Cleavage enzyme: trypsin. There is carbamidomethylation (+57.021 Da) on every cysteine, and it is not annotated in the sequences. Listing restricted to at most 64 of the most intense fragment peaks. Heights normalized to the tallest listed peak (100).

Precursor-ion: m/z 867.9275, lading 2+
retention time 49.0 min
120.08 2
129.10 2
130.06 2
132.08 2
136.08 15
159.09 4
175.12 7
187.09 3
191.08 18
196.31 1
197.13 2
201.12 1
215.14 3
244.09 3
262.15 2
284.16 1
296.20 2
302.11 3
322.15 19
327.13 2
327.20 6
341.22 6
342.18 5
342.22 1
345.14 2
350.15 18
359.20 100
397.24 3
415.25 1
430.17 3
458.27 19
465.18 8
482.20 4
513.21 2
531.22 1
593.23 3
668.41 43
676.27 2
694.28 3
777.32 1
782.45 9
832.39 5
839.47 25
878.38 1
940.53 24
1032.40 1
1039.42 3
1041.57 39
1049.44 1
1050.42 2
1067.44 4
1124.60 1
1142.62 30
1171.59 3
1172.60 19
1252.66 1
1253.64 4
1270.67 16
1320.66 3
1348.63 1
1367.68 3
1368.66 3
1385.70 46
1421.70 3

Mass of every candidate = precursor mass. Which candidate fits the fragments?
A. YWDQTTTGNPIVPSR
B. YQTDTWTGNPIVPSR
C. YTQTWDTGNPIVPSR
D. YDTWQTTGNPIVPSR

Answer: A
Matched b and y ions stand at 17 for A, 9 for B, 9 for C and 11 for D.

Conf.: 99%
Ion assignments: 136.08 -> immonium Y; 159.09 -> immonium W; 175.12 -> y1; 197.13 -> VP internal; 244.09 -> DQ internal; 262.15 -> y2; 284.16 -> VPS internal; 302.11 -> WD internal; 322.15 -> a2; 327.13 -> DQT-H2O internal; 342.18 -> y3-NH3; 345.14 -> DQT internal; 350.15 -> b2; 359.20 -> y3; 397.24 -> IVPS internal; 430.17 -> WDQ internal; 458.27 -> y4; 465.18 -> b3; 593.23 -> b4; 668.41 -> y6; 676.27 -> b5-H2O; 694.28 -> b5; 777.32 -> b6-H2O; 782.45 -> y7; 839.47 -> y8; 878.38 -> b7-H2O; 940.53 -> y9; 1041.57 -> y10; 1049.44 -> b9-H2O; 1050.42 -> b9-NH3; 1067.44 -> b9; 1124.60 -> y11-H2O; 1142.62 -> y11; 1252.66 -> y12-H2O; 1253.64 -> y12-NH3; 1270.67 -> y12; 1367.68 -> y13-H2O; 1385.70 -> y13